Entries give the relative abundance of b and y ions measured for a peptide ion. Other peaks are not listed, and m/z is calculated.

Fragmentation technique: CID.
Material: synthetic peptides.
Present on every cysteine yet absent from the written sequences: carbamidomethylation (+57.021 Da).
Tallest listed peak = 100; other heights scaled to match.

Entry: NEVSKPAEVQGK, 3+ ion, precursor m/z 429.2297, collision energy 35
[
  [521.7982]=100 y(10)^2
  [472.2640]=23 y(9)^2
  [244.0928]=12 b(2)
  [216.1343]=7 y(4)^2
  [343.1612]=5 b(3)
  [728.3937]=5 y(7)
  [586.3195]=4 y(11)^2
  [364.7005]=3 y(7)^2
]

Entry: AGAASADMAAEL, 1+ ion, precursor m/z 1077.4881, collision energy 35
[
  [946.3935]=100 b(11)
  [817.3509]=40 b(10)
  [746.3138]=33 b(9)
  [675.2767]=13 b(8)
  [544.2361]=4 b(7)
  [807.3553]=4 y(8)
  [878.3924]=3 y(9)
  [649.2861]=2 y(6)
  [720.3232]=2 y(7)
  [949.4295]=2 y(10)
  [534.2592]=1 y(5)
]

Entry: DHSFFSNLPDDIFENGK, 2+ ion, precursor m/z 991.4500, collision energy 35
[
  [1034.4789]=100 y(9)
  [948.4210]=67 b(8)
  [1348.6379]=31 y(12)
  [1147.5630]=19 y(10)
  [933.9365]=18 y(16)^2
  [1495.7063]=18 y(13)
  [594.2882]=14 y(5)
  [1261.6060]=14 y(11)
  [1729.8068]=14 y(15)
  [707.3723]=13 y(6)
  [1388.6117]=13 b(12)
  [634.2620]=12 b(5)
  [822.3992]=12 y(7)
  [835.3369]=12 b(7)
  [1275.5277]=11 b(11)
  [1642.7748]=11 y(14)
  [469.2167]=7 y(8)^2
  [1160.5007]=7 b(10)
  [721.2940]=6 b(6)
  [1535.6802]=6 b(13)
  [1664.7228]=6 b(14)
  [447.2198]=4 y(4)
  [487.1936]=4 b(4)
  [937.4261]=4 y(8)
  [318.1772]=3 y(3)
  [340.1252]=3 b(3)
  [1778.7656]=3 b(15)
  [865.4070]=2 y(15)^2
  [918.3972]=2 b(16)^2
  [1045.4738]=1 b(9)
]

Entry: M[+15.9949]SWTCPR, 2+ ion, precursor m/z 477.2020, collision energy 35
[
  [533.2501]=100 y(4)
  [719.3293]=67 y(5)
  [421.1540]=48 b(3)
  [432.2024]=41 y(3)
  [272.1717]=36 y(2)
  [235.0747]=23 b(2)
  [806.3614]=13 y(6)
  [522.2017]=11 b(4)
  [682.2324]=10 b(5)
  [360.1683]=8 y(5)^2
  [175.1190]=7 y(1)
  [403.6843]=7 y(6)^2
  [779.2851]=2 b(6)
]

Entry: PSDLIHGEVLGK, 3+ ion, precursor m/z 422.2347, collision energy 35
[
  [584.3220]=100 y(11)^2
  [602.3508]=36 y(6)
  [540.8060]=35 y(10)^2
  [413.2031]=33 b(4)
  [370.2085]=26 y(7)^2
  [526.2871]=19 b(5)
  [332.1767]=18 b(6)^2
  [474.7429]=11 b(9)^2
  [416.2867]=10 y(4)
  [483.2926]=10 y(9)^2
  [739.4097]=10 y(7)
  [300.1190]=8 b(3)
  [360.6874]=7 b(7)^2
  [204.1343]=5 y(2)
  [545.3293]=5 y(5)
  [185.0921]=4 b(2)
  [317.2183]=4 y(3)
  [531.2849]=4 b(10)^2
  [559.7957]=4 b(11)^2
  [147.1128]=3 y(1)
  [849.4101]=2 b(8)
  [948.4785]=2 b(9)
  [426.7505]=1 y(8)^2
  [852.4938]=1 y(8)
]

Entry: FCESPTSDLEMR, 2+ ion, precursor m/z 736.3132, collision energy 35
[
  [948.4455]=100 y(8)
  [1035.4775]=55 y(9)
  [1164.5201]=55 y(10)
  [308.1064]=30 b(2)
  [663.3130]=27 y(5)
  [524.1810]=24 b(4)
  [437.1489]=15 b(3)
  [435.2020]=9 y(3)
  [548.2861]=9 y(4)
  [750.3451]=9 y(6)
  [1166.4670]=9 b(10)
  [306.1594]=6 y(2)
  [722.2814]=6 b(6)
  [851.3928]=6 y(7)
  [924.3404]=6 b(8)
  [1037.4244]=6 b(9)
  [621.2337]=3 b(5)
  [1297.5076]=3 b(11)
]